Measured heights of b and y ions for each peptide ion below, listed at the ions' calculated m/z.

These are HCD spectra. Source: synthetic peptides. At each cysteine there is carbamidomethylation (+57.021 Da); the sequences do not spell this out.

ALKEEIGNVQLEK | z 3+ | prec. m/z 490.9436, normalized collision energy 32
(147.113,40.53) y1
(185.128,20.41) b2
(221.637,0.37) b4²⁺
(259.153,5.37) y4²⁺
(276.155,32.54) y2
(308.687,6.14) y5²⁺
(313.223,6.56) b3
(342.700,1.15) b6²⁺
(365.708,1.43) y6²⁺
(389.239,64.01) y3
(394.219,0.80) y7²⁺
(428.232,4.09) b8²⁺
(442.266,19.93) b4
(450.761,0.74) y8²⁺
(477.766,5.82) b9²⁺
(517.298,64.21) y4
(571.309,100.00) b5
(598.338,1.25) b11²⁺
(616.366,47.53) y5
(643.851,26.90) y11²⁺
(684.393,15.94) b6
(700.393,4.46) y12²⁺
(730.409,31.62) y6
(741.414,15.62) b7
(787.431,64.21) y7
(855.457,16.78) b8
(900.515,4.14) y8
(954.525,2.81) b9
(1029.557,4.13) y9
(1082.584,1.40) b10
(1158.600,5.80) y10

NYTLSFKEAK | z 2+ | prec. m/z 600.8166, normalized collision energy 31
(147.113,10.82) y1
(218.150,22.18) y2
(278.114,43.87) b2
(347.193,7.81) y3
(355.198,1.29) y6²⁺
(379.161,15.86) b3
(411.740,4.02) y7²⁺
(462.263,11.27) y8²⁺
(475.287,10.95) y4
(492.245,7.17) b4
(543.795,14.51) y9²⁺
(579.277,0.58) b5
(622.356,15.15) y5
(709.388,56.74) y6
(822.472,52.15) y7
(923.520,100.00) y8
(983.483,5.74) b8
(1054.520,2.91) b9
(1086.583,3.22) y9

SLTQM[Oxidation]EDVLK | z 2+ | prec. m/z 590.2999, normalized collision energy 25
(147.113,13.21) y1
(201.123,36.79) b2
(260.197,10.39) y2
(302.171,11.05) b3
(359.265,5.25) y3
(375.689,0.31) y6²⁺
(430.230,1.79) b4
(439.718,9.00) y7²⁺
(474.292,4.95) y4
(490.242,100.00) y8²⁺
(546.784,7.32) y9²⁺
(577.265,2.18) b5
(603.335,9.23) y5
(706.308,0.70) b6
(750.370,25.90) y6
(821.335,1.54) b7
(878.429,18.52) y7
(920.403,2.30) b8
(979.477,49.61) y8
(1033.487,1.82) b9
(1092.561,0.19) y9

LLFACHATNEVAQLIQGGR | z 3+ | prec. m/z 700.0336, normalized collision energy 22
(227.175,26.10) b2
(232.140,5.09) y2
(265.656,2.30) y5²⁺
(289.162,41.02) y3
(322.198,3.29) y6²⁺
(374.244,4.77) b3
(386.227,16.82) y7²⁺
(417.220,54.79) y4
(421.746,17.50) y8²⁺
(471.280,2.64) y9²⁺
(530.305,100.00) y5
(535.801,2.20) y10²⁺
(579.274,62.26) b10²⁺
(628.808,53.71) b11²⁺
(643.389,54.54) y6
(664.327,35.67) b12²⁺
(678.865,5.25) y13²⁺
(728.356,74.66) b13²⁺
(747.395,3.90) y14²⁺
(771.447,49.12) y7
(784.898,60.01) b14²⁺
(813.408,2.53) b7
(827.410,4.52) y15²⁺
(841.440,13.60) b15²⁺
(842.484,65.97) y8
(862.928,9.01) y16²⁺
(905.469,6.35) b16²⁺
(914.455,9.21) b8
(933.980,3.40) b17²⁺
(936.463,38.04) y17²⁺
(941.553,9.96) y9
(1028.498,3.00) b9
(1157.541,18.07) b10
(1256.609,14.43) b11
(1327.646,11.76) b12
(1455.705,3.58) b13

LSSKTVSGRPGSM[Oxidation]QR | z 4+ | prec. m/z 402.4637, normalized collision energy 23
(201.123,3.45) b2
(440.566,3.52) y12³⁺
(452.725,3.35) y8²⁺
(469.577,17.80) y13³⁺
(496.241,16.36) y9²⁺
(498.588,100.00) y14³⁺
(517.298,1.46) b5
(545.775,5.61) y10²⁺
(596.299,15.52) y11²⁺
(660.346,1.48) y12²⁺

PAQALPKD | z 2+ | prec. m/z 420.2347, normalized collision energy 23
(134.045,2.67) y1
(169.097,42.85) b2
(262.140,12.89) y2
(297.156,40.94) b3
(336.190,4.67) y6²⁺
(353.716,6.63) b7²⁺
(359.193,100.00) y3
(368.193,49.66) b4
(371.708,2.58) y7²⁺
(472.277,14.82) y4
(481.277,49.68) b5
(543.314,29.83) y5
(578.330,15.87) b6
(671.372,46.73) y6
(706.425,0.98) b7
(742.409,48.66) y7

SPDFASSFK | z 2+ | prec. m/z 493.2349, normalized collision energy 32
(147.113,15.99) y1
(185.092,32.08) b2
(294.181,11.96) y2
(300.119,24.98) b3
(343.679,0.62) y6²⁺
(381.213,10.94) y3
(401.193,0.56) y7²⁺
(447.187,3.74) b4
(449.719,100.00) y8²⁺
(468.245,22.51) y4
(518.225,3.10) b5
(539.282,36.28) y5
(605.257,1.28) b6
(686.351,46.02) y6
(692.289,0.28) b7
(801.378,77.59) y7
(898.430,7.18) y8

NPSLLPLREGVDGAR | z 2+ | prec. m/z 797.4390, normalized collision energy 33
(175.119,27.03) y1
(212.103,11.61) b2
(299.135,4.84) b3
(303.178,100.00) y3
(412.219,7.03) b4
(525.303,6.53) b5
(535.291,6.17) y10²⁺
(574.294,9.32) y6
(648.375,4.06) y12²⁺
(691.891,6.81) y13²⁺
(703.337,4.77) y7
(740.418,8.48) y14²⁺
(1020.584,3.31) b9
(1069.575,3.81) y10
(1291.700,57.71) b12
(1419.759,8.59) b14

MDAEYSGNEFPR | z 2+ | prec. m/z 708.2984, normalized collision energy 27
(175.119,2.94) y1
(247.075,50.78) b2
(272.172,25.61) y2
(318.112,44.48) b3
(403.693,0.32) y7²⁺
(419.240,15.95) y3
(447.154,28.52) b4
(485.225,4.98) y8²⁺
(548.283,6.05) y4
(549.746,0.85) y9²⁺
(585.265,2.20) y10²⁺
(610.218,6.41) b5
(642.778,0.48) y11²⁺
(662.326,7.17) y5
(697.250,2.50) b6
(719.347,44.04) y6
(754.271,0.49) b7
(806.379,100.00) y7
(868.314,0.66) b8
(969.442,95.41) y8
(997.357,2.05) b9
(1098.485,28.78) y9
(1144.425,0.71) b10
(1169.522,25.46) y10
(1284.549,14.44) y11

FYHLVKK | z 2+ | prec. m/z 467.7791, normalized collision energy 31
(147.113,58.20) y1
(275.208,28.78) y2
(311.139,13.51) b2
(312.713,100.00) y5²⁺
(374.276,32.45) y3
(394.245,47.24) y6²⁺
(448.198,87.40) b3
(487.360,44.17) y4
(561.282,36.25) b4
(624.419,84.33) y5
(660.350,20.94) b5
(787.482,16.48) y6

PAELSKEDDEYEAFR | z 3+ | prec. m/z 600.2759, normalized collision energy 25
(169.097,44.02) b2
(175.119,6.51) y1
(298.140,27.05) b3
(313.679,0.45) b6²⁺
(322.187,8.05) y2
(343.169,7.86) y5²⁺
(378.200,5.15) b7²⁺
(393.224,26.27) y3
(407.690,0.45) y6²⁺
(411.224,13.40) b4
(435.714,17.32) b8²⁺
(493.227,20.62) b9²⁺
(498.256,6.90) b5
(522.267,43.19) y4
(557.749,22.75) b10²⁺
(626.351,1.89) b6
(639.280,11.30) b11²⁺
(651.286,10.35) y10²⁺
(685.330,38.28) y5
(694.802,36.30) y11²⁺
(703.802,8.00) b12²⁺
(739.320,3.24) b13²⁺
(751.344,40.60) y12²⁺
(755.393,0.89) b7
(814.373,18.18) y6
(815.865,100.00) y13²⁺
(851.384,98.78) y14²⁺
(870.420,3.21) b8
(929.400,10.74) y7
(985.447,2.95) b9
(1044.427,8.73) y8
(1114.490,7.84) b10
(1173.469,8.45) y9
(1277.553,0.79) b11
(1388.596,0.90) y11

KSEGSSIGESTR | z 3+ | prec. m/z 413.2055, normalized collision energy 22
(175.119,4.07) y1
(275.135,4.75) y5²⁺
(331.677,8.10) y6²⁺
(363.199,26.78) y3
(492.241,14.53) y4
(549.263,100.00) y5
(576.262,65.09) b6
(689.346,19.18) b7
(746.368,5.31) b8

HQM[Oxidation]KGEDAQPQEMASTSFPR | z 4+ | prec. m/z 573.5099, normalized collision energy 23
(175.119,1.58) y1
(272.172,3.10) y2
(304.164,3.38) y5²⁺
(347.680,2.91) y6²⁺
(419.240,12.21) y3
(421.677,2.49) b7²⁺
(422.856,11.11) b11³⁺
(448.718,2.59) y8²⁺
(465.870,43.55) b12³⁺
(506.272,27.81) y4
(509.550,7.64) b13³⁺
(521.225,43.75) b9²⁺
(533.229,13.75) b14³⁺
(562.240,7.64) b15³⁺
(569.751,23.12) b10²⁺
(607.320,17.59) y5
(625.795,3.21) y11²⁺
(633.780,23.63) b11²⁺
(694.352,55.96) y6
(698.302,100.00) b12²⁺
(763.822,36.77) b13²⁺
(765.389,30.25) y7
(799.340,7.49) b14²⁺
(896.429,15.53) y8
(1025.472,9.39) y9
(1041.442,4.01) b9